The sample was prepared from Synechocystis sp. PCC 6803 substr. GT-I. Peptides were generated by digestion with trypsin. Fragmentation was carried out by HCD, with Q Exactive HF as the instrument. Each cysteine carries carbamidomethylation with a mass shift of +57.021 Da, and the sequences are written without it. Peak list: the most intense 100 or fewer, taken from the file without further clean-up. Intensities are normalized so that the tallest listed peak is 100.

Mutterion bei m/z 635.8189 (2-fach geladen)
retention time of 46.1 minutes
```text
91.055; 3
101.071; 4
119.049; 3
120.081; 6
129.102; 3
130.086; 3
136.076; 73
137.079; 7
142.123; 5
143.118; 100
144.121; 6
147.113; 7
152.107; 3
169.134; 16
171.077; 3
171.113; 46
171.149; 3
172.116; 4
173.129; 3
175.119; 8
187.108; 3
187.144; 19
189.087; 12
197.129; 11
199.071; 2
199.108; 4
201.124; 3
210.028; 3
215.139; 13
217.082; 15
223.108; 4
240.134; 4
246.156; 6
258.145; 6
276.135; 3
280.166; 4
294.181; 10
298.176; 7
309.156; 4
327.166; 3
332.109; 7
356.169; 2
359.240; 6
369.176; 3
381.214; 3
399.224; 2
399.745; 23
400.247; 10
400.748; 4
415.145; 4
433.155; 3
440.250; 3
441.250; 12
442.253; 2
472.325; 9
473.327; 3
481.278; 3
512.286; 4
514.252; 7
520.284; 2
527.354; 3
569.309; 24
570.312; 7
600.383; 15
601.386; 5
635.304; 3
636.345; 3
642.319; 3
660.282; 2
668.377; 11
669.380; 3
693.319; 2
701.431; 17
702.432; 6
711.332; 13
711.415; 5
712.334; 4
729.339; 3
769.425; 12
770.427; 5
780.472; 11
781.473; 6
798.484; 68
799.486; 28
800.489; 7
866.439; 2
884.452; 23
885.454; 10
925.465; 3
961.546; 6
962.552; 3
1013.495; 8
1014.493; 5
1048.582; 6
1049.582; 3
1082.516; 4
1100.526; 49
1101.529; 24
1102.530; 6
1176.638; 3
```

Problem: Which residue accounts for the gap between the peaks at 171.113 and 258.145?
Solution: The two peaks differ by 87.032; this matches serine (S), residue mass 87.032.

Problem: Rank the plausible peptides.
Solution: AVSEDTVGAFFK
P(correct): 99%
Lower-ranked matches: none in contention

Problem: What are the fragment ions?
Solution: 143.12 a(2), 1100.53 y(10), 171.11 b(2), 1101.53 y(10) M+1, 569.31 y(5), 884.45 y(8), 769.43 y(7), 441.25 y(3), 668.38 y(6), 294.18 y(2), 885.45 y(8) M+1, 1013.50 y(9), 147.11 y(1), 332.11 internal SED, 570.31 y(5) M+1, 120.08 F immonium, 258.15 b(3), 1102.53 y(10) M+2, 144.12 a(2) M+1, 1014.49 y(9) M+1, 770.43 y(7) M+1, 1082.52 y(10)-H2O, 512.29 y(4), 172.12 b(2) M+1, 240.13 b(3)-H2O, 433.16 internal SEDT, 130.09 y(1)-NH3, 669.38 y(6) M+1, 129.10 y(1)-H2O, 276.14 internal GAF, 369.18 b(4)-H2O, 442.25 y(3) M+1, 866.44 y(8)-H2O
Likely also present: LTPVTTDGASYPTQLIAR/3 at m/z 635.34, with 175.12 y(1), 215.14 b(2), 246.16 y(2), 359.24 y(3), 472.33 y(4), 600.38 y(5), 701.43 y(6), 798.48 y(7), 961.55 y(8), 1048.58 y(9), 1176.64 y(11)